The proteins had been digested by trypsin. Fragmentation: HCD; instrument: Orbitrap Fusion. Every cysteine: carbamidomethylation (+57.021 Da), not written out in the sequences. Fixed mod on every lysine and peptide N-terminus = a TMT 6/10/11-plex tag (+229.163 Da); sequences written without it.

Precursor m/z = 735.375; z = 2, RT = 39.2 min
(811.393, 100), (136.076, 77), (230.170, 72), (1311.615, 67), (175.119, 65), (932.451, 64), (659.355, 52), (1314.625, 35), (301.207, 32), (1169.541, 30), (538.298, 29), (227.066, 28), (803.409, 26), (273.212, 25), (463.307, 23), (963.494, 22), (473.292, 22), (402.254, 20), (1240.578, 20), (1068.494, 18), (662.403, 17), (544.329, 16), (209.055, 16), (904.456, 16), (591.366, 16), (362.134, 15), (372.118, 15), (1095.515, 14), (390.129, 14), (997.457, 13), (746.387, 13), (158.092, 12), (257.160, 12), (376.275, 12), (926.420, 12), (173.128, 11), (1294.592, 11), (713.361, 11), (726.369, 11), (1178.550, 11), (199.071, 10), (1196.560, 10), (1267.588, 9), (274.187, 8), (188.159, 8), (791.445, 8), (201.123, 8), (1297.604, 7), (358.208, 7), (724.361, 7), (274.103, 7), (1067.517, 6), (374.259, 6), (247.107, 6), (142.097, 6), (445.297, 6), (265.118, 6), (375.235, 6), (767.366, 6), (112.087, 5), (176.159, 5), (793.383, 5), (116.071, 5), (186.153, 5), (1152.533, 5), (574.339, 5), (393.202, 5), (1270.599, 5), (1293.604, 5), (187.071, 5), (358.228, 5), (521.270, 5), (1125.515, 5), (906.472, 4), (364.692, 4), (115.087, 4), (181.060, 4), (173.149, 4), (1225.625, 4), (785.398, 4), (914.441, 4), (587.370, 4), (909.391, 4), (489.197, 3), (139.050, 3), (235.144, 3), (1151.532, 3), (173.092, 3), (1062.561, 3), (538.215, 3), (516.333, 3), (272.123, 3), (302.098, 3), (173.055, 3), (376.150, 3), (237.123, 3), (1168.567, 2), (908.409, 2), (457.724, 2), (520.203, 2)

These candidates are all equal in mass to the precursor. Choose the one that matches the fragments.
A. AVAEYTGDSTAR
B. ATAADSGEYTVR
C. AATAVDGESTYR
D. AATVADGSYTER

Candidate B. Per candidate, the matched b and y ions number 3 for A, 20 for B, 7 for C and 5 for D.

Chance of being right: 99%
Interpreted peaks:
112.087: imm. R-NH3
136.076: imm. Y
158.092: y1-NH3
173.092: int. TA
173.128: int. TV-CO
175.119: y1
187.071: int. AD
201.123: int. TV
230.170: whole tag
237.123: int. YT-CO
247.107: int. YT-H2O
257.160: y2-NH3
265.118: int. YT
273.212: a1
274.103: int. ADS
274.187: y2
301.207: b1
358.208: y3-NH3
374.259: a2
375.235: y3
402.254: b2
445.297: a3
473.292: b3
516.333: a4
521.270: y4-NH3
538.298: y4
544.329: b4
659.355: b5
724.361: y6
726.369: parent-H2O++
746.387: b6
785.398: b7-H2O
793.383: y7-H2O
803.409: b7
811.393: y7
904.456: a8
908.409: y8-H2O
909.391: y8-NH3
914.441: b8-H2O
926.420: y8
932.451: b8
997.457: y9
1067.517: a9
1068.494: y10
1095.515: b9
1151.532: y11-H2O
1168.567: a10
1169.541: y11
1178.550: b10-H2O
1196.560: b10